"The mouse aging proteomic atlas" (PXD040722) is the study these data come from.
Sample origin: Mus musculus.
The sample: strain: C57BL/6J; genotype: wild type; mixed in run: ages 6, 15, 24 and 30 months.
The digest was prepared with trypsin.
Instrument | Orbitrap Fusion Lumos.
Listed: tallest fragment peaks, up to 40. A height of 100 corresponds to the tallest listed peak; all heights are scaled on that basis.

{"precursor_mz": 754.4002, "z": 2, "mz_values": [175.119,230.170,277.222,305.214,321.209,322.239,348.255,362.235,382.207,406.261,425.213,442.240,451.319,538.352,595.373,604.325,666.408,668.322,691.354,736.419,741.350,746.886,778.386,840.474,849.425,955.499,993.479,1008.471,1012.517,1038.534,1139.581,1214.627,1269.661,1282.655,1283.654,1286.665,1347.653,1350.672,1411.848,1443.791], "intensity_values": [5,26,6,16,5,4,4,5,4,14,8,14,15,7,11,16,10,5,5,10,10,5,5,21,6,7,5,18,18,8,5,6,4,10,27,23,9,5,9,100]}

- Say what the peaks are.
  305.214 (tag ion), 406.261 (b1), 451.319 (y1), 538.352 (y2), 595.373 (y3), 604.325 (b3-64), 666.408 (y4), 668.322 (b3), 691.354 (b4-64), 736.419 (y5-17), 778.386 (b5-64), 840.474 (y6), 849.425 (b6-64), 955.499 (y7), 993.479 (b8-64), 1038.534 (y8-64)

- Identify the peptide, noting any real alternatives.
  [+304.2071]-TM[+15.9949]DSSAGSK[+304.2071], very strong

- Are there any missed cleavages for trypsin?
  None.